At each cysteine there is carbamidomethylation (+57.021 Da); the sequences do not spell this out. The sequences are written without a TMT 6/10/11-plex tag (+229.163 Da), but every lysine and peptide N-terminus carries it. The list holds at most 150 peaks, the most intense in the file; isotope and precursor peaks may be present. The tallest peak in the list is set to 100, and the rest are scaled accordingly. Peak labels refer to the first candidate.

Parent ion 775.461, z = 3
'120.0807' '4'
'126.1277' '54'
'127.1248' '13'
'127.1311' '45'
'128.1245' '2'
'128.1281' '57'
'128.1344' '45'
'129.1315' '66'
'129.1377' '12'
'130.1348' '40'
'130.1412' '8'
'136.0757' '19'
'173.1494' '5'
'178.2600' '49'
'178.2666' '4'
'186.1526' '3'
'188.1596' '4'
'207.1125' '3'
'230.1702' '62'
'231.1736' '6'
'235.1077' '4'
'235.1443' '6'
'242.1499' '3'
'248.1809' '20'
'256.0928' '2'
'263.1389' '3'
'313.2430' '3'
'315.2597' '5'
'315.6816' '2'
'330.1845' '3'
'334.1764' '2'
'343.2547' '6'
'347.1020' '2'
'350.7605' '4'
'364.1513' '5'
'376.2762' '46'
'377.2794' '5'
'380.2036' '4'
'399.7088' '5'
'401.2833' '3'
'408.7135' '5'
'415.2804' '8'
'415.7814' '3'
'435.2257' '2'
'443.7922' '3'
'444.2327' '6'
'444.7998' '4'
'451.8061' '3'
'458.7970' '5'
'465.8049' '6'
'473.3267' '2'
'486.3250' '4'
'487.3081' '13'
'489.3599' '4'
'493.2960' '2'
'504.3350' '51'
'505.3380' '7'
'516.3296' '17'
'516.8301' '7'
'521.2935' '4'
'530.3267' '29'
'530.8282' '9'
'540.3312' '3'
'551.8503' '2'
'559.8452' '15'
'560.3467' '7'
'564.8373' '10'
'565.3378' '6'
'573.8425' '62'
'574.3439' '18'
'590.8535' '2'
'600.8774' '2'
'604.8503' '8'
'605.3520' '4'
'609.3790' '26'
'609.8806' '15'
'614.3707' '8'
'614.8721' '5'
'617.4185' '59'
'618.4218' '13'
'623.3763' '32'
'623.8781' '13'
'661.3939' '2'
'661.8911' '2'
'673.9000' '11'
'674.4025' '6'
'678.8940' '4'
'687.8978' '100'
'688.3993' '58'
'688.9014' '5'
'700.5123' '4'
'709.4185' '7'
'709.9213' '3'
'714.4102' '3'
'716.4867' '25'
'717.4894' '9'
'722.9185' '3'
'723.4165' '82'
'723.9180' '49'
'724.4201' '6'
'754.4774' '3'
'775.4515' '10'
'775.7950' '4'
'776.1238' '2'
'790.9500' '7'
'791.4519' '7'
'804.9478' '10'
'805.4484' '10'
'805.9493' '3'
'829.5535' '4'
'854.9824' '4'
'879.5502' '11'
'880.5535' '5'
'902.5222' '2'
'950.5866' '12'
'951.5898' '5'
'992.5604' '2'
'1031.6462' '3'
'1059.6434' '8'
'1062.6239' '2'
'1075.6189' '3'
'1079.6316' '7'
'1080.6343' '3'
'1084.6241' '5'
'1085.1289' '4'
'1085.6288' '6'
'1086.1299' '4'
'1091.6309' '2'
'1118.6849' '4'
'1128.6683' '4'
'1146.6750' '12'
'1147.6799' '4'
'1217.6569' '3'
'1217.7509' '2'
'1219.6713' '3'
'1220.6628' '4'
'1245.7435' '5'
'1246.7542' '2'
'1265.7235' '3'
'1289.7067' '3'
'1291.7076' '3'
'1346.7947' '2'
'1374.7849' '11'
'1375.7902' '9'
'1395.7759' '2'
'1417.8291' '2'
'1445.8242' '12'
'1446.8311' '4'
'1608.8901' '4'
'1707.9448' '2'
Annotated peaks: b8^2 at 687.8978 | b9^2 at 723.4165 | reporter at 129.1315 | cleaved tag at 230.1702 | b6^2 at 573.8425 | y3 at 617.4185 | b8^2 isotope at 688.3993 | reporter at 128.1281 | reporter at 126.1277 | y2 at 504.3350 | b9^2 isotope at 723.9180 | y1 at 376.2762 | reporter at 128.1344 | reporter at 127.1311 | reporter at 130.1348 | b7^2 at 623.3763 | b5^2 at 530.3267 | y4 at 716.4867 | imm. Y at 136.0757 | b6^2 isotope at 574.3439 | y3 isotope at 618.4218 | reporter at 127.1248 | y2-NH3 at 487.3081 | b7^2 isotope at 623.8781 | y6 at 950.5866 | b9 at 1445.8242 | b6 at 1146.6750 | reporter at 129.1377 | b8 at 1374.7849 | y5 at 879.5502 | b10^2 isotope at 805.4484 | b10^2 at 804.9478 | b6-H2O^2 at 564.8373 | y4 isotope at 717.4894 | b5^2 isotope at 530.8282 | b8 isotope at 1375.7902 | b3^2 at 415.2804 | reporter at 130.1412 | b7-H2O^2 at 614.3707 | b5 at 1059.6434 | y2 isotope at 505.3380 | y7 at 1079.6316 | b9^2 2nd isotope at 724.4201 | cleaved tag isotope at 231.1736 | b6-H2O^2 isotope at 565.3378 | YV-CO internal at 235.1443 | b1 at 343.2547 | b4^2 at 465.8049 | y5 isotope at 880.5535 | b7 at 1245.7435 | y1 isotope at 377.2794 | b8^2 2nd isotope at 688.9014 | y6 isotope at 951.5898 | a1 at 315.2597 | EAY internal at 364.1513 | b7-H2O^2 isotope at 614.8721 | b3 at 829.5535 | b2 at 700.5123 | b8-H2O^2 at 678.8940 | b9 isotope at 1446.8311 | y2-H2O at 486.3250 | AY internal at 235.1077 | b10 at 1608.8901 | b6 isotope at 1147.6799 | a6 at 1118.6849 | b2^2 at 350.7605 | b6-H2O at 1128.6683 | b3^2 isotope at 415.7814 | y7 isotope at 1080.6343 | y9 at 1265.7235 | b9-H2O^2 at 714.4102 | YV internal at 263.1389 | IQ internal at 242.1499 | a5 at 1031.6462 | AY-CO internal at 207.1125 | b10^2 2nd isotope at 805.9493 | a8 at 1346.7947 | AYV internal at 334.1764 | b11 at 1707.9448 | a9 at 1417.8291 | a7 at 1217.7509 | reporter at 128.1245 | b7 isotope at 1246.7542
Top candidate: LKETESVEAYVIQK (0.99)
Modifications: only the fixed ones; Elemental formula: C97[13C]12H181N20[15N]3O31; Theoretical neutral mass: 2323.3607 Da

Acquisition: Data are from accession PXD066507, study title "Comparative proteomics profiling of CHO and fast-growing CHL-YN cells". This sample is of Cricetulus griseus origin. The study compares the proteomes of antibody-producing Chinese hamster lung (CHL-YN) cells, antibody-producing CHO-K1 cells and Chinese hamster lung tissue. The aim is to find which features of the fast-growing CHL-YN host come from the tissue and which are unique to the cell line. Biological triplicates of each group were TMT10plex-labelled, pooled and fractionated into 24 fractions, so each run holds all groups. Recorded for this sample: tmt channels: CHO-K1-IgG cells, CHL-YN-IgG cells, lung tissue (triplicates); fraction: 12. Proteolysis was carried out with trypsin. Fragment spectra were generated by HCD and measured on Orbitrap Fusion Lumos.